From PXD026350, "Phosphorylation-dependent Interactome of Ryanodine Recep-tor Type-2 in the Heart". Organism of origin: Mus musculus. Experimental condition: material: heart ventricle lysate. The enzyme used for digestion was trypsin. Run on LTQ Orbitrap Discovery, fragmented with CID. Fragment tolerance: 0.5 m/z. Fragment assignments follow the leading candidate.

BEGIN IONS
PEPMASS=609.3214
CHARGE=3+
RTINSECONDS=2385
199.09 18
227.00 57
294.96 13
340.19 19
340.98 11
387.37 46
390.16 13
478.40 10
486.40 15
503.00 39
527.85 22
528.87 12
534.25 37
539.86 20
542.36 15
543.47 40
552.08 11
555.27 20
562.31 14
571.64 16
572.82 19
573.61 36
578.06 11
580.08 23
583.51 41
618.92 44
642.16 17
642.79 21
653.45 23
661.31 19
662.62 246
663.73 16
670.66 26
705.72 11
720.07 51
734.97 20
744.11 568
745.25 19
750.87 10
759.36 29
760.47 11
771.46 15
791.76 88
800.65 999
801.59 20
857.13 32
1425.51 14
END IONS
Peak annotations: 227.00 = b2; 387.37 = y3; 534.25 = y14 3+; 543.47 = y5; 618.92 = y11 2+; 642.79 = b11 2+; 653.45 = y12-H2O 2+; 662.62 = y12 2+ or b12-NH3 2+; 670.66 = b12 2+; 734.97 = y13-H2O 2+; 744.11 = y13 2+; 791.76 = y14-H2O 2+ or y14-NH3 2+; 800.65 = y14 2+; 857.13 = y15 2+
Matches:
* LLIYSASN(+0.98)RYTGVPDR: 0.95
Modified residues: deamidation on N8
Precursor error: +2.9 ppm
Matched intensity: 78%
Backbone bonds with an ion: 7 of 15
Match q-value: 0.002
Precursor neutral mass: 1824.942 Da